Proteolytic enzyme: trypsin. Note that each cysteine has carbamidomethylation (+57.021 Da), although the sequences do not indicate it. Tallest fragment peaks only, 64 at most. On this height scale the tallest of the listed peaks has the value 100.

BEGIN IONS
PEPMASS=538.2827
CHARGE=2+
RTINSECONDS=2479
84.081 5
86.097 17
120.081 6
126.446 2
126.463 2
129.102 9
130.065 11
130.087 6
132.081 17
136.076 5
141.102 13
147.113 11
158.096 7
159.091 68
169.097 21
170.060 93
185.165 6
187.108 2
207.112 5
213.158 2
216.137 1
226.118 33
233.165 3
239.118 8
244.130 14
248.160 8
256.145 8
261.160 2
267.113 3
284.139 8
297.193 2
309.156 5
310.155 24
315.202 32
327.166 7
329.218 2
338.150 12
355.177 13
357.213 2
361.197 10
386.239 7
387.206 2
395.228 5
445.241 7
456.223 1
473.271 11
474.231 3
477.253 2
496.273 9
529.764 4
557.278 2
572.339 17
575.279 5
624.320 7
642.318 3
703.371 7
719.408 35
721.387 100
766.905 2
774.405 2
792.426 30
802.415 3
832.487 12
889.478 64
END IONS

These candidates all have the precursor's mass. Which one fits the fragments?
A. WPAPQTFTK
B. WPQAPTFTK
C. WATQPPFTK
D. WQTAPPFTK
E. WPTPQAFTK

A
The b and y ion matches total 11 for A, 8 for B, 5 for C, 5 for D and 7 for E.

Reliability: almost certain
Peak annotations:
m/z 721.387: y6
m/z 159.091: W immonium
m/z 889.478: y8
m/z 226.118: int. PQ
m/z 792.426: y7
m/z 169.097: int. PA
m/z 355.177: b3
m/z 141.102: int. PA-28
m/z 147.113: y1
m/z 361.197: y6^2
m/z 496.273: y4
m/z 129.102: y1-18
m/z 248.160: y2
m/z 284.139: b2
m/z 256.145: a2
m/z 445.241: y8^2
m/z 703.371: y6-18
m/z 327.166: int. PQT
m/z 130.087: y1-17
m/z 120.081: F immonium
m/z 575.279: int. PQTFT
m/z 309.156: int. PQT-18
m/z 395.228: y3
m/z 84.081: K-17 immonium
m/z 529.764: precursor-17^2
m/z 474.231: int. PQTF